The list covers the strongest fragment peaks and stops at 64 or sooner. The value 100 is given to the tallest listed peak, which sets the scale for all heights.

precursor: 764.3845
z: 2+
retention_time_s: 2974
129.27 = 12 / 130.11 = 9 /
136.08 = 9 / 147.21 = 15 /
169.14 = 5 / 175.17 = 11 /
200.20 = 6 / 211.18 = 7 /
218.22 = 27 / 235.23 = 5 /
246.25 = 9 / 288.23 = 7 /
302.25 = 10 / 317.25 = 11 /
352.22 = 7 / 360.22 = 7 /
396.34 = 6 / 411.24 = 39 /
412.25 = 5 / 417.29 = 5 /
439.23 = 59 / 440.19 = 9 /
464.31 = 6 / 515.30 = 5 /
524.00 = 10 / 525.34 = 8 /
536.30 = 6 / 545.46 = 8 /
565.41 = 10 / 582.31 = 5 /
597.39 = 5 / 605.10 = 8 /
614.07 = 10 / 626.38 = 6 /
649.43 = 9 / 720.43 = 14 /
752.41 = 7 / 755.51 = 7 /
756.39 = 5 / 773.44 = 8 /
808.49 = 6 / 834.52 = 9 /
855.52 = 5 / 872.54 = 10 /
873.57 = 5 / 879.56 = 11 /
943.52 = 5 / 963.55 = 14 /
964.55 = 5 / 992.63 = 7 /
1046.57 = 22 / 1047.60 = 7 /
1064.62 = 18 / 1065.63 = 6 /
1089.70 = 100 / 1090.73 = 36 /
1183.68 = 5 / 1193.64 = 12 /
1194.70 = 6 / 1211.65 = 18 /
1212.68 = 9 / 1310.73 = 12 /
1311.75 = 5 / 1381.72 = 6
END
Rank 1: (fo)-C(cam)LHPLANETFVAK
Confidence in the match: 0.75
Interpreted peaks: y10 at 1089.70, b3 at 439.23, a3 at 411.24, y10 M+1 at 1090.73, y2 at 218.22, b9-H2O at 1046.57, b9 at 1064.62, b10 at 1211.65, y1 at 147.21, b6 at 720.43, b8 at 963.55, y1-H2O at 129.27, b10-H2O at 1193.64, b11 at 1310.73, y8 at 879.56, y3 at 317.25, y5 at 565.41, b2 at 302.25, y11 2+ at 614.07, b7 at 834.52, b5 at 649.43, b3 M+1 at 440.19, b10 M+1 at 1212.68, y10 2+ at 545.46, y11-H2O 2+ at 605.10, y9 at 992.63, precursor-H2O 2+ at 755.51, b4 at 536.30, y7 at 808.49, y2-H2O at 200.20, b9 M+1 at 1065.63, b12 at 1381.72, y4 at 464.31, a10 at 1183.68, b11 M+1 at 1311.75, b8 M+1 at 964.55

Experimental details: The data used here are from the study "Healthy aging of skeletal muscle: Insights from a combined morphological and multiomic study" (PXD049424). Organism of origin: Homo sapiens. For digestion, trypsin was used. Fragmentation was carried out by HCD, with Orbitrap Fusion Lumos as the instrument. Low-resolution MS/MS; allow 0.5 m/z on fragment masses.